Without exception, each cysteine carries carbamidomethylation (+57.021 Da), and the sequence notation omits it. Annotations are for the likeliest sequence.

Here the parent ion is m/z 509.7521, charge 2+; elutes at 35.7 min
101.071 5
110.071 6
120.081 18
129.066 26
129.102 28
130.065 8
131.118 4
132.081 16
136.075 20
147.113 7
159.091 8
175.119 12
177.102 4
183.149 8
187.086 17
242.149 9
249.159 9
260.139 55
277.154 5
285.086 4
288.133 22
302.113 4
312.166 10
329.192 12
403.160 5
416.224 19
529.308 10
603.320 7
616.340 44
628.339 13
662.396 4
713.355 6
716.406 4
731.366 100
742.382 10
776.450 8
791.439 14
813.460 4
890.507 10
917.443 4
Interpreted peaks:
175.119  y1
329.192  y3
416.224  y4
529.308  y5
616.340  y6
731.366  y7
917.443  y8
288.133  b2
403.160  b3
312.166  y3-NH3
713.355  y7-H2O
260.139  a2
302.113  internal WD
159.091  W immonium
First choice: TWDSLSPGR (confidence 99%)
Theoretical neutral mass: 1017.4880 Da | Precursor mass error: +1.7 ppm | Matched intensity: 54% | Protein: Tight junction protein ZO-1-like isoform X1 (LOC116307187, A0A6P8J083) | Residues: 615-623 | Observed mass: 1017.490 Da | Stretches of unproven order: P7-G8

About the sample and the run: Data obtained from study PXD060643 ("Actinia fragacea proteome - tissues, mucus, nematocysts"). In terms of species, the sample is from Actinia fragacea. Sample details: material: nematocysts; extract: SDT buffer protein extract, trypsin digest. The protease used was trypsin. The instrument in this experiment was Q Exactive HF.